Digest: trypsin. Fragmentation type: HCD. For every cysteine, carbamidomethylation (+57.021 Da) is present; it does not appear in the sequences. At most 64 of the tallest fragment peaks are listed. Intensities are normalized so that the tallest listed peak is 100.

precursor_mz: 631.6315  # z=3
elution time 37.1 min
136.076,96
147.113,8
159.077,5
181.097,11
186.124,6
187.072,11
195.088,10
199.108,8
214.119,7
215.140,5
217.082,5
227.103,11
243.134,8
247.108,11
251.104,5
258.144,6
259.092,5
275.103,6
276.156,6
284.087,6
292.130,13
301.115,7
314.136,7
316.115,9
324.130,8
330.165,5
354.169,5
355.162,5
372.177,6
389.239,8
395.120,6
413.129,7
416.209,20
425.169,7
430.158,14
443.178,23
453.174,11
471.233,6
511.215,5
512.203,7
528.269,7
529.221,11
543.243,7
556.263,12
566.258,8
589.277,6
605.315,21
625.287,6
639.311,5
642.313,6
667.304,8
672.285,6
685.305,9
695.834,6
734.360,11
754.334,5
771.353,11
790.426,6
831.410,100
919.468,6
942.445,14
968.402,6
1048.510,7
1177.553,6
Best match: VNGEEIEYQPESEIEK
Est. probability: 0.99
Competing matches: none
Chemical formula: C81H125N19O33
Theoretical neutral mass: 1891.8687 Da
Error: +2.1 ppm
Bonds covered: 10 of 15
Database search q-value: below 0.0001
Residues the ladder does not order: V1-N2, G3-E5, Y8-Q9, S12-E13
Assignments: immonium Y at 136.076; y(1) at 147.113; int. GE-28 at 159.077; a(2) at 186.124; int. GE at 187.072; int. PE-28 at 199.108; b(2) at 214.119; int. EI-28 at 215.140; int. ES at 217.082; int. PE at 227.103; int. EI at 243.134; y(2)-18 at 258.144; int. EE at 259.092; y(2) at 276.156; int. YQ at 292.130; int. NGE at 301.115; int. PES at 314.136; int. GEE at 316.115; int. SEI at 330.165; int. EEI-18 at 354.169; int. QPE at 355.162; int. EEI at 372.177; y(3) at 389.239; y(7)(2+) at 416.209; int. NGEE at 430.158; int. PESE at 443.178; y(8)-18(2+) at 471.233; b(5)-18 at 511.215; b(5)-17 at 512.203; b(5) at 529.221; int. PESEI at 556.263; y(5) at 605.315; b(6)-17 at 625.287; b(6) at 642.313; int. PESEIE at 685.305; y(6) at 734.360; b(7)-17 at 754.334; b(7) at 771.353; y(7) at 831.410; y(8)-17 at 942.445
Looks chimeric with: GHEELTGEDYNVEEEGDRAPFK (4+), giving b(2) at 195.088; b(3) at 324.130; b(4) at 453.174; b(5) at 566.258; b(6) at 667.304; y(7) at 790.426; y(8) at 919.468; b(9) at 968.402; y(9) at 1048.510; y(10) at 1177.553